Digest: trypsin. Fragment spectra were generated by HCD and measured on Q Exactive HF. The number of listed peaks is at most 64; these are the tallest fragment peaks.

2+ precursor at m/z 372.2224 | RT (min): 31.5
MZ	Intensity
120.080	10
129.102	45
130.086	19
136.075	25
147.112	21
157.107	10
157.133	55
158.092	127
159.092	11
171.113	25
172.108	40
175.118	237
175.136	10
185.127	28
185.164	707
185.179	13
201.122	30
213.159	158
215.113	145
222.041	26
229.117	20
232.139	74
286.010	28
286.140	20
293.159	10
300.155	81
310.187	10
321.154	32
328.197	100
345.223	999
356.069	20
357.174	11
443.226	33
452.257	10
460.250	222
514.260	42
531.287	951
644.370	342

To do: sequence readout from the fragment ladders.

At charge 2+, a precursor m/z of 372.2224 gives a neutral mass of 742.430 Da.

From the C-terminus, the y series, with water plus one proton (19.018) as its origin:
y1 175.118: +156.100 = R
y2 232.139: +57.021 = G
y3 345.223: +113.084 = L/I
y4 460.250: +115.027 = D
y5 531.287: +71.037 = A
y6 644.370: +113.083 = L/I
The last y ion falls 99.07 short of MH+, which corresponds to V

VLADLGR, calculated mass 742.434 Da, is the peptide that was matched. The mass differences alone cannot distinguish L from I.

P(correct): 0.99
Fragment annotation: 157.107 y1-H2O; 157.133 internal-LA-CO; 158.092 y1-NH3; 171.113 internal-LG; 175.118 y1; 185.127 internal-LA; 185.164 a2; 201.122 internal-DL-CO; 213.159 b2; 215.113 y2-NH3; 229.117 internal-DL; 232.139 y2; 286.140 internal-DLG; 300.155 internal-LAD; 328.197 y3-NH3; 345.223 y3; 357.174 internal-ADLG; 443.226 y4-NH3; 460.250 y4; 514.260 y5-NH3; 531.287 y5; 644.370 y6